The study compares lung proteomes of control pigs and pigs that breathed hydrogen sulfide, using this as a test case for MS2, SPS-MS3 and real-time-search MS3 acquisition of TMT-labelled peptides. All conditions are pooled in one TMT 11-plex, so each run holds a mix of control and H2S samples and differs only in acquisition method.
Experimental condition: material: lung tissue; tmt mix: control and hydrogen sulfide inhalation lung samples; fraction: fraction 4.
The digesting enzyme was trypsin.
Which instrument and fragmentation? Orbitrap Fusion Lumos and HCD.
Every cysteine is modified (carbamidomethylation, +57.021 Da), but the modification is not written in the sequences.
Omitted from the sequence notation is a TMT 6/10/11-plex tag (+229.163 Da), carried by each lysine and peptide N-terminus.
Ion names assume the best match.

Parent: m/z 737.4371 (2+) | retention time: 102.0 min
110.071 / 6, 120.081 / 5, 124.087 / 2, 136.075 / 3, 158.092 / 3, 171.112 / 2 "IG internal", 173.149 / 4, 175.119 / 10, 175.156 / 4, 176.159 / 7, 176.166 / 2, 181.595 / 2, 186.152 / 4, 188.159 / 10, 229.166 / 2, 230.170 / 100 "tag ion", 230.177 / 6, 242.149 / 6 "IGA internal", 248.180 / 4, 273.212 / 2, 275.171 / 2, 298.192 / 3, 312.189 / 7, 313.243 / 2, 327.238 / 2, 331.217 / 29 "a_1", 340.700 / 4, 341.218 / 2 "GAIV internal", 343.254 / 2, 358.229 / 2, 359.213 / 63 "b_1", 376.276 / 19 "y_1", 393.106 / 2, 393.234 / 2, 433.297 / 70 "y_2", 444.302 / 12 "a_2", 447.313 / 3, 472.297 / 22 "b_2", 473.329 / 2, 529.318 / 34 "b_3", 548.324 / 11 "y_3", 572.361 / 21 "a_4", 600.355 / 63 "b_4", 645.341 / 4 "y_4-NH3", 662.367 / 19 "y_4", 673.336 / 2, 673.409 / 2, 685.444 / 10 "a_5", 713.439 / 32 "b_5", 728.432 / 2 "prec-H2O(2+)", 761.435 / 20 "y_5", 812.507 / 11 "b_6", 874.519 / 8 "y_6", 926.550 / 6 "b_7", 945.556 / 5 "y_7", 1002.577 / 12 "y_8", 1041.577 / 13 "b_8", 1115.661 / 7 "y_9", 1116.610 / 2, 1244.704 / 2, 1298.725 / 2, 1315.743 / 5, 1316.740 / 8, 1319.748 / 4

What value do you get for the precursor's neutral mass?
1472.860 Da, which is the difference m/z − 1.00728 multiplied by 2.

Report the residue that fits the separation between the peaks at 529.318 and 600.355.
Here the gap is 71.037, a match for alanine (A) with its residue mass of 71.037.

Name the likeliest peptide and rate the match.
  EIGAIVNDGK, firm

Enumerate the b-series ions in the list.
b1, b2, b3, b4, b5, b6, b7 and b8.

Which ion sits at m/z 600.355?
The ion b_4 gives the peak at m/z 600.355; it corresponds to the first 4 residues (EIGA), charge 1+.

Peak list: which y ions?
y1, y2, y3, y4, y5, y6, y7, y8 and y9.

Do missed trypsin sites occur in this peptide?
There are none.